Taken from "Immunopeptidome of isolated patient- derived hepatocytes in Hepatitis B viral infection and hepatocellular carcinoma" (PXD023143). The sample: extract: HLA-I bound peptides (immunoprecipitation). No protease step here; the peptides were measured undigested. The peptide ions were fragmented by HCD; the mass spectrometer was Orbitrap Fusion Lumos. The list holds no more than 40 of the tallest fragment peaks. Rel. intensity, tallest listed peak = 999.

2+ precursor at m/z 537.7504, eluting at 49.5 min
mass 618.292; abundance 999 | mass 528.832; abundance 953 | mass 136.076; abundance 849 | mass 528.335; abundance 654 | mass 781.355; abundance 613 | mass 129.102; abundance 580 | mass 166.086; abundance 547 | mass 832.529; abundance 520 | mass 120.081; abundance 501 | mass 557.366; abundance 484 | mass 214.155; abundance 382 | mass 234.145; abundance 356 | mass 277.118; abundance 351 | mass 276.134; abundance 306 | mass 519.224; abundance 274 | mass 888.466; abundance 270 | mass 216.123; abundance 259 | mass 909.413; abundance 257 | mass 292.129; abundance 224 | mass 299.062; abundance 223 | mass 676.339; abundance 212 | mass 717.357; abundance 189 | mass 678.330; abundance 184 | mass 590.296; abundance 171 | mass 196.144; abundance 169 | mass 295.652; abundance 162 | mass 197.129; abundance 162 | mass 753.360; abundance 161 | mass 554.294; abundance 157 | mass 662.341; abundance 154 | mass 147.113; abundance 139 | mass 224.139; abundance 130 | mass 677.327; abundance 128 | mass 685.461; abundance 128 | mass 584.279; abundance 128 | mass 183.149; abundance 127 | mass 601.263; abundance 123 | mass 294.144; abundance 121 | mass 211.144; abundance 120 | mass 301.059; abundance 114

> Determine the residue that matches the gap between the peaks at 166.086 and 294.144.
The step is 128.058; glutamine (Q) has residue mass 128.059 and matches it.

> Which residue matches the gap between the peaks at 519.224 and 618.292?
gap=99.068; residue=valine (V); residue mass=99.068

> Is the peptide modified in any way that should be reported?
Yes, the peptide is modified: oxidation on M4.

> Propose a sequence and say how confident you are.
1. KENM(ox)VYQF, probability 99%

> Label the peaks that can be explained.
* 166.086 = y1
* 294.144 = y2
* 519.224 = b4
* 618.292 = b5
* 781.355 = b6
* 909.413 = b7
* 276.134 = y2-H2O
* 277.118 = y2-NH3
* 554.294 = b5-CH4SO
* 601.263 = b5-NH3
* 717.357 = b6-CH4SO
* 590.296 = a5
* 753.360 = a6
* 120.081 = F immonium
* 136.076 = Y immonium

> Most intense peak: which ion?
That's b5 at m/z 618.292, in other words the first 5 residues (KENMV), charge 1+.